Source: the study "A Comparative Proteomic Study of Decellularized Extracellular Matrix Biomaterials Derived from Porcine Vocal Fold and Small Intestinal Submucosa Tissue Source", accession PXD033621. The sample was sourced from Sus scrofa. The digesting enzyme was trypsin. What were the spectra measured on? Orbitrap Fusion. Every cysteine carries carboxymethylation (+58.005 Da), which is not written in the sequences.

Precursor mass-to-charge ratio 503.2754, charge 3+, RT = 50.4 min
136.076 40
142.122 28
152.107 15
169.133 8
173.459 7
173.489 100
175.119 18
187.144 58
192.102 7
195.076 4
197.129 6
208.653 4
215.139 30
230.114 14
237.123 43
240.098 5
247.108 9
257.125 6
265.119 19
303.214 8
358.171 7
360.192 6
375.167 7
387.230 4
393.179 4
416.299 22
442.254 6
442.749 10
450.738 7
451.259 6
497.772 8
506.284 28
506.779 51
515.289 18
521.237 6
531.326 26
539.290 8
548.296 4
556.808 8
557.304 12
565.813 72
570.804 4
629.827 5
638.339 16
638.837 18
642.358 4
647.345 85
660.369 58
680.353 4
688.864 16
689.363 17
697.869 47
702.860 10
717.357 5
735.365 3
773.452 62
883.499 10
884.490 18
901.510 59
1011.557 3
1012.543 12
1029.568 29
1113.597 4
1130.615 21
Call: LTYTQQLEDLKR 0.99
PTMs: none; Monoisotopic mass: 1506.8042 Da; Bonds covered: 11 of 11
Explained peaks:
* 136.076 = immonium Y
* 175.119 = y1+
* 187.144 = a2+
* 197.129 = b2-H2O+
* 208.653 = y3++
* 215.139 = b2+
* 230.114 = int TQ
* 237.123 = int TY-CO
* 247.108 = int TY-H2O
* 257.125 = int QQ
* 265.119 = int TY
* 303.214 = y2+
* 358.171 = int TQQ
* 360.192 = b3-H2O+
* 375.167 = int YTQ-H2O
* 387.230 = y6++
* 393.179 = int YTQ
* 416.299 = y3+
* 442.254 = y7-H2O++
* 442.749 = y7-NH3++
* 451.259 = y7++
* 506.284 = y8-H2O++
* 506.779 = y8-NH3++
* 515.289 = y8++
* 521.237 = int YTQQ
* 531.326 = y4+
* 556.808 = y9-H2O++
* 557.304 = y9-NH3++
* 565.813 = y9++
* 638.339 = y10-H2O++
* 638.837 = y10-NH3++
* 642.358 = y5-H2O+
* 647.345 = y10++
* 660.369 = y5+
* 688.864 = y11-H2O++
* 689.363 = y11-H2O++ 13C
* 697.869 = y11++
* 717.357 = b6-H2O+
* 735.365 = b6+
* 773.452 = y6+
* 883.499 = y7-H2O+
* 884.490 = y7-NH3+
* 901.510 = y7+
* 1011.557 = y8-H2O+
* 1012.543 = y8-NH3+
* 1029.568 = y8+
* 1113.597 = y9-NH3+
* 1130.615 = y9+